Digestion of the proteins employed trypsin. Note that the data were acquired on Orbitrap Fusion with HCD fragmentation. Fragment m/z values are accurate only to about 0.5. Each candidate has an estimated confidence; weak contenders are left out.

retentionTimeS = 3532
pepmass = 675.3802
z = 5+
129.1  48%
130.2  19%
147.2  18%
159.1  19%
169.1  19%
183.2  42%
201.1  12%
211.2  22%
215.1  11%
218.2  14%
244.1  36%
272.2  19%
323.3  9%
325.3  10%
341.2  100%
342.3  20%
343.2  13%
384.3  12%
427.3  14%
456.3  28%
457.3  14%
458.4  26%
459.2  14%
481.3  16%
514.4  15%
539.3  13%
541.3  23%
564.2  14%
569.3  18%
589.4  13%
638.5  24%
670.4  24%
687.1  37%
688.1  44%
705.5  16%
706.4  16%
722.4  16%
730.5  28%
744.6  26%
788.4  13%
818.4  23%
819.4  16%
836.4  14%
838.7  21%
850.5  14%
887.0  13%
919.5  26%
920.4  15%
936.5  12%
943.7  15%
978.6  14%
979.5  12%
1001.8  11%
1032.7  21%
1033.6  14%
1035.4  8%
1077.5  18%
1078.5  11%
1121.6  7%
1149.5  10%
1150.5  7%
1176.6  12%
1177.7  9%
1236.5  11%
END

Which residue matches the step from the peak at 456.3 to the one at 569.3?
The interval measures 113.0 and matches leucine or isoleucine (L/I), residue mass 113.1.

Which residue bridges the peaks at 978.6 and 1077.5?
The spacing of 98.9 matches valine (V), whose residue mass is 99.1.

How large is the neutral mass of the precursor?
First m/z − 1.00728, then × 5: 3371.865 Da.

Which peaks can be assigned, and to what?
129.1 [y1-H2O]; 147.2 [y1]; 215.1 [b2]; 244.1 [y2]; 325.3 [b3-H2O]; 341.2 [y3]; 384.3 [b7^2]; 456.3 [b4]; 539.3 [y9^2]; 541.3 [a5]; 569.3 [b5]; 638.5 [y11^2]; 670.4 [b6]; 687.1 [y12^2]; 688.1 [b12^2]; 722.4 [y6]; 730.5 [y13^2]; 744.6 [b13^2]; 838.7 [y15^2]; 850.5 [y7]; 943.7 [y17^2]; 978.6 [y8]; 1077.5 [y9]; 1078.5 [y9 M+1]; 1176.6 [y10]; 1177.7 [y10 M+1]

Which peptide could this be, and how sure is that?
VDKIITPLNKDHIPITDSPVVVQQHMLPPK - confident, 99%

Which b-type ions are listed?
b2, b4, b5, b6, b7, b12 and b13.

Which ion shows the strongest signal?
You are looking at y3 at m/z 341.2, which corresponds to the last 3 residues (PPK), charge 1+.